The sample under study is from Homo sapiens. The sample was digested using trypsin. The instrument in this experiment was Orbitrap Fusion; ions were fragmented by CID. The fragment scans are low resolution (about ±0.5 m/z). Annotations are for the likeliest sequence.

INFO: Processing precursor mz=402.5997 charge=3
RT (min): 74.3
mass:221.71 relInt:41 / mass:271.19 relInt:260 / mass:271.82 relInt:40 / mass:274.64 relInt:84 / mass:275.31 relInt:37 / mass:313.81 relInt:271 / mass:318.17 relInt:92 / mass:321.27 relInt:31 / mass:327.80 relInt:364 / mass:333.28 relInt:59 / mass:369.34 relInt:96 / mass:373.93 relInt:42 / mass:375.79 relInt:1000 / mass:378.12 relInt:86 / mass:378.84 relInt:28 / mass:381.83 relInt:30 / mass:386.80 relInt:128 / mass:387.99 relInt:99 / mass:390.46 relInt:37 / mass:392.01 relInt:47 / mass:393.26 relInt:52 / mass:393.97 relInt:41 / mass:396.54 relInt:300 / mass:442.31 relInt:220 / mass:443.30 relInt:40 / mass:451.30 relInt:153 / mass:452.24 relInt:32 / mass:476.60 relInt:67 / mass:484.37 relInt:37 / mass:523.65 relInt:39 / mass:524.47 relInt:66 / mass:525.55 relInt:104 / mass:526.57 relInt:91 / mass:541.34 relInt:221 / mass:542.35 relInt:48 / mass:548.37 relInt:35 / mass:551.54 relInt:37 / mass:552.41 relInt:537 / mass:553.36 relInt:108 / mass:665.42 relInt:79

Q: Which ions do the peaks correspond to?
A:
- y1, 451.30
- y2, 552.41
- y3, 665.42
- y7^2, 525.55
- b4, 442.31
- b4^2, 221.71
- b5, 541.34
- b5^2, 271.19
- b6^2, 327.80
- b7^2, 378.12
- b7-H2O^2, 369.34
- b4 M+1, 443.30
- y1 M+1, 452.24
- b5 M+1, 542.35
- y2 M+1, 553.36

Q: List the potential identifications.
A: RTLAVITK(+304.21)
Confidence in the match: very high
Could also be: none close

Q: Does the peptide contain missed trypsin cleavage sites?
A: Yes; the enzyme missed 1, after R1.

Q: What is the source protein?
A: Dynamin-1-like protein (DNM1L, O00429), residues 209 to 216.